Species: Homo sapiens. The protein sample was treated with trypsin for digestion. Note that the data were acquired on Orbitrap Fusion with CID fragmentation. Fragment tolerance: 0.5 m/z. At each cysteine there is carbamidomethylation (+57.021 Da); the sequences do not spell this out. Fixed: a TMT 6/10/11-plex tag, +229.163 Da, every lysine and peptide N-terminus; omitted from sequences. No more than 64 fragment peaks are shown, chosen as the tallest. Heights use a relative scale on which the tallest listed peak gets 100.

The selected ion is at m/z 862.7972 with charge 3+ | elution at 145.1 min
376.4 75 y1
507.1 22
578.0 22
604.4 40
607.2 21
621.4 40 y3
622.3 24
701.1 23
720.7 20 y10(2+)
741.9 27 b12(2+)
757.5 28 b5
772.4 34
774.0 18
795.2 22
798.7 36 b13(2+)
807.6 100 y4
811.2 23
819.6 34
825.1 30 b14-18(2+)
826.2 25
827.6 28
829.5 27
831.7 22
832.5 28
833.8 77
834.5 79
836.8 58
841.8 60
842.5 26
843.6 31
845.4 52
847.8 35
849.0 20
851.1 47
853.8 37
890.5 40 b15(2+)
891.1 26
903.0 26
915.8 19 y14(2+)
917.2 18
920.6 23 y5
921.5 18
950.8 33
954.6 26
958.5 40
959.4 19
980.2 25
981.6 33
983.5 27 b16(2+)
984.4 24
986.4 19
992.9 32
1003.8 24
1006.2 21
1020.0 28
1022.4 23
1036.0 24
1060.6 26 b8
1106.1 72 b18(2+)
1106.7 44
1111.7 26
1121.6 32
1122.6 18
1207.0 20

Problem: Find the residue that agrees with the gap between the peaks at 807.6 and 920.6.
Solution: The gap is 113.0, which matches leucine or isoleucine (L/I), residue mass 113.1.

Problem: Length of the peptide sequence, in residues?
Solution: 19 residues.

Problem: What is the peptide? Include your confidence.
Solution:
* TNQLAVGFSDGYLALWNMK | 99%

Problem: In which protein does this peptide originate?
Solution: Protein ELYS (AHCTF1, Q8WYP5), residues 232 to 250.

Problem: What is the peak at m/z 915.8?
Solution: The peak at m/z 915.8 belongs to y14(2+), i.e. the last 14 residues (VGFSDGYLALWNMK), charge 2+.